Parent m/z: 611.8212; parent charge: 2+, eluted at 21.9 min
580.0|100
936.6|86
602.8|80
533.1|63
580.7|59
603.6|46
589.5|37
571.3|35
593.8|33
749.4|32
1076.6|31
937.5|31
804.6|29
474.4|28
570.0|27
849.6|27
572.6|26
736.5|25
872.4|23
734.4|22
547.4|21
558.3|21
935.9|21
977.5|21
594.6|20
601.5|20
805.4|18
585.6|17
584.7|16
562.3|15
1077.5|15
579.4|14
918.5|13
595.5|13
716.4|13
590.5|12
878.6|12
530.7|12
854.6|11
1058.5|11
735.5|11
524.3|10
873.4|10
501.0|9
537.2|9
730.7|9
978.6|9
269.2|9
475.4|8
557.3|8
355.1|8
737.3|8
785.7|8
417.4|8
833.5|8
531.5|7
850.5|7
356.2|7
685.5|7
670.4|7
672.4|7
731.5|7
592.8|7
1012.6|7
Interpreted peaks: 269.2: b3-H2O; 474.4: y4; 475.4: y4 isotope; 533.1: y9 2+; 589.5: y5; 590.5: y5 isotope; 602.8: prec-H2O 2+; 736.5: y6; 737.3: y6 isotope; 749.4: b7; 849.6: y7; 878.6: b8; 918.5: y8-H2O; 936.6: y8; 937.5: y8 isotope; 977.5: b9; 978.6: b9 isotope; 1058.5: b10-H2O; 1076.6: b10; 1077.5: b10 isotope
Proposed peptides: {"GTKSLM[+15.9949]DEVVK": "99%"}
Modified residues: oxidation on M6
Molecular formula: C51H91N13O19S
Monoisotopic mass: 1221.6275 Da
Backbone bonds with an ion: 9 of 10
Protein: Phosphoglycerate kinase 1 (Pgk1, P09411)
Residues: 351-361
Protein's organism: Mus musculus
Stretches of unproven order: G1-T2

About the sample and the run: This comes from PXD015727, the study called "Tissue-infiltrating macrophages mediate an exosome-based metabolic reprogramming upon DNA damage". Sample from Mus musculus. The digestion used trypsin. Acquisition was done on LTQ Orbitrap. Fragment tolerance: 0.5 m/z.